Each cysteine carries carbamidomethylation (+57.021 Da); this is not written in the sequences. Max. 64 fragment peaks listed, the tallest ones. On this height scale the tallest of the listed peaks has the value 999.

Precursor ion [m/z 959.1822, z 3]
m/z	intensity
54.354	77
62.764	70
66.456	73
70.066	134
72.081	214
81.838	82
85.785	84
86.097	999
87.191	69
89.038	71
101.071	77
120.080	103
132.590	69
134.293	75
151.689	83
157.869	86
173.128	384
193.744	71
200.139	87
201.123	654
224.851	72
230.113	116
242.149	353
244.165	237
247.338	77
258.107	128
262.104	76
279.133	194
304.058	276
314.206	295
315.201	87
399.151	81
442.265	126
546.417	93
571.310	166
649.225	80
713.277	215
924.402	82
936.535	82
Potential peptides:
1. SLLQEMGIDYVDLYLLHSPLLFAPK (prob. 0.90)
Formula: C136H211N29O37S | Mass error: +0.2 ppm | Backbone bonds with an ion: 6 of 24 | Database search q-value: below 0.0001 | Species: Cryptococcus neoformans | Precursor neutral mass: 2874.525 Da
What each peak is:
70.066 → P immonium
72.081 → V immonium
86.097 → L/I immonium
101.071 → Q immonium
120.080 → F immonium
173.128 → a2
201.123 → b2
230.113 → int. QE-CO
242.149 → int. LQ
244.165 → y2
258.107 → int. QE
314.206 → b3
315.201 → y3
442.265 → b4
571.310 → b5

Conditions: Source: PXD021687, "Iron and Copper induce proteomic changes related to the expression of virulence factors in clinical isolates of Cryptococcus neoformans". The sample was sourced from Cryptococcus neoformans VNI. Digestion of the proteins employed trypsin. MS instrument: Q Exactive HF.